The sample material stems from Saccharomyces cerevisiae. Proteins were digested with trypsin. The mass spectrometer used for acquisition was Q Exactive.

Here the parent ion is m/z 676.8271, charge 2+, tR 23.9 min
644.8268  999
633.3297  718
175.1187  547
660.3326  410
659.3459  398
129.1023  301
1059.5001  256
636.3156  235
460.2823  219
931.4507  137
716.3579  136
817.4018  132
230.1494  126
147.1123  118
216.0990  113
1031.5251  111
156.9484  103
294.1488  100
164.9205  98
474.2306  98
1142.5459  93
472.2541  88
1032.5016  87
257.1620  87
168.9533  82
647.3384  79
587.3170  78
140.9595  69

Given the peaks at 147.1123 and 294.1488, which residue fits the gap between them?
Observed 147.0365, residue mass 147.0354, matched to methionine (M) with oxidation.

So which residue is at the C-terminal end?
K (lysine).

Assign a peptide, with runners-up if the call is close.
1. TRSELETNQM[+15.9949]K (confident, 99%)

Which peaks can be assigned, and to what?
prec-CH4SO++ (644.8268) | y1-H2O (129.1023) | b9 (1059.5001) | b8 (931.4507) | b6 (716.3579) | b7 (817.4018) | y2-CH4SO (230.1494) | y1 (147.1123) | y2 (294.1488) | b4 (474.2306) | b10-CH4SO (1142.5459) | y4-CH4SO (472.2541) | b5 (587.3170)

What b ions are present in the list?
b4, b5, b6, b7, b8 and b9.